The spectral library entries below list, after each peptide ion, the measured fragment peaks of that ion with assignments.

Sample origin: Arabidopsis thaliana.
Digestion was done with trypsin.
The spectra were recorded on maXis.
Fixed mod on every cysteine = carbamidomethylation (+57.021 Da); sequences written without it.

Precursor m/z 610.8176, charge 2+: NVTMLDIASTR
214.118 6 b2
228.106 5
229.120 8
233.093 7 int TM
244.163 7
259.140 5 y2-NH3
297.154 14 b3-H2O
300.189 4
309.162 5
315.166 20 b3
341.153 4
344.180 4
346.174 8 y3-NH3
348.159 5
360.164 6
361.241 6
363.196 10 y3
391.159 4
395.152 5
411.233 5
415.183 4
418.238 4
428.194 4 b4-H2O
430.301 4
434.234 18 y4
457.280 4
461.205 6 int TMLD
470.217 6
496.234 5
498.205 5
512.228 5
522.262 5
530.297 4 y5-NH3
546.290 5
547.318 58 y5
568.273 5
571.289 5
572.323 5
573.263 5
602.351 5
605.287 4
607.388 5
613.329 4
654.396 7
662.348 45 y6
759.417 4
766.376 4
775.428 56 y7
813.415 5
845.396 6
850.466 10
851.353 7
858.422 7
866.497 8
888.451 7 y8-H2O
906.474 39 y8
908.458 4
929.474 6
943.454 5
963.491 6
989.506 9 y9-H2O
1007.516 100 y9
1047.468 4
1050.538 12
How sure: very high

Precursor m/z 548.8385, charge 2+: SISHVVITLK
225.097 29
229.119 14
235.104 13
242.612 17
244.164 17
245.074 15
245.128 14
253.127 13
260.197 25 y2
261.149 23
272.160 27
285.135 13
291.166 15
313.674 13
314.206 23
323.136 87
324.165 62
330.142 17
343.169 16
361.247 24 y3
375.180 16
397.220 25 a4
406.188 17
407.201 39 b4-H2O
417.123 14
419.187 20
420.705 14
423.239 47
425.213 54 b4
431.238 18
449.284 24
456.216 15
456.315 21 y4-H2O
496.167 14
496.284 23
497.184 19
498.255 13
500.184 17
513.678 15
516.178 16
517.217 21
524.280 55 b5
526.268 14
535.238 47
536.315 21
573.399 25 y5
612.279 20
614.237 20
619.352 22
623.357 27 b6
643.367 19
647.346 14
648.374 13
650.264 100
650.359 28
658.388 14
672.474 24 y6
724.342 16
750.457 15
751.385 19
763.350 23
860.363 14
860.446 17
1032.492 18
How sure: very high

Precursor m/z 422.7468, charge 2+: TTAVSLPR
243.993 4
255.143 11 y2-NH3
280.208 4
294.146 4
328.168 6
341.182 9
345.552 6
359.161 5
359.202 4
376.191 6
385.253 7 y3
393.204 5
406.004 4
408.261 5
426.011 100
426.215 9
426.277 7
435.780 4
454.276 5 y4-H2O
462.204 4
472.290 6 y4
489.280 5
504.265 5
554.294 6
571.353 6 y5
585.309 4
615.320 6
663.374 5
664.288 4
670.378 4 b7
716.363 6
725.429 30 y7-H2O
743.441 6 y7
774.686 5
802.427 19
825.461 5
842.510 4
How sure: very high

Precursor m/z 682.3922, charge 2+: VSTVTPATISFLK
207.110 9
225.195 9
252.135 15
270.143 24 b3-H2O
288.156 9 b3
343.160 10
353.182 13
368.206 9
371.189 20 int TPAT
407.266 10 y3
416.207 10
423.219 13
441.195 14
452.246 9
462.231 15
488.274 10 b5
489.790 9
494.297 24 y4
519.333 10
561.295 10
570.762 22
580.336 13 y11-H2O++
580.826 9 y11-NH3++
581.259 11
586.312 12
591.268 12
608.244 10
621.401 9
631.339 20
631.418 11
644.350 12
648.283 9
661.871 9
662.308 35
662.375 9
674.378 27
684.405 15
685.354 21
685.413 39
685.444 9
687.378 13
761.397 10
775.394 21
779.465 18 y7
858.414 11
858.506 14 y8-H2O
861.493 10
862.430 33
862.489 12
876.515 100 y8
878.430 14
885.460 12
902.459 10
933.459 29
945.536 25
976.518 42
977.562 65 y9
1070.637 24
1072.578 9
1074.577 11
1076.632 10 y10
1089.598 13
1156.528 9
1171.627 11
How sure: very high

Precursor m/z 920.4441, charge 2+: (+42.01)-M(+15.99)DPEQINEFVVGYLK
305.079 16 b2
342.130 21 int DPE
355.158 57 int PEQ
357.172 19
423.259 29 y3
453.249 18
469.244 28
470.183 31 int DPEQ
480.282 69 y4
520.181 19
525.179 26
566.305 46
573.247 20
579.347 94 y5
593.417 20
595.236 18 b5-CH4SO
613.819 18
634.334 23
637.259 43
659.311 16
675.382 18
685.294 19
708.363 21
750.342 28
759.410 22 y13-H2O++
761.402 19
767.336 19
768.411 100 y13++
772.314 43 b6
777.400 26
798.850 18
807.385 23
810.423 29
817.407 36 y14-NH3++
825.485 25 y7
838.412 41
849.396 17
852.927 18
877.437 20
900.960 30
906.414 20
909.468 23
911.493 20
912.988 34
922.508 23
923.444 24
924.011 26
924.934 20
947.751 20
948.486 23
954.519 18 y8
991.526 26
1008.484 33
1015.401 33 b8
1029.528 24
1065.747 22
1069.575 26
1162.465 17 b9
1181.652 24 y10
1273.655 20
1275.615 20
1280.701 37
1309.720 23 y11
1535.814 17 y13
How sure: very high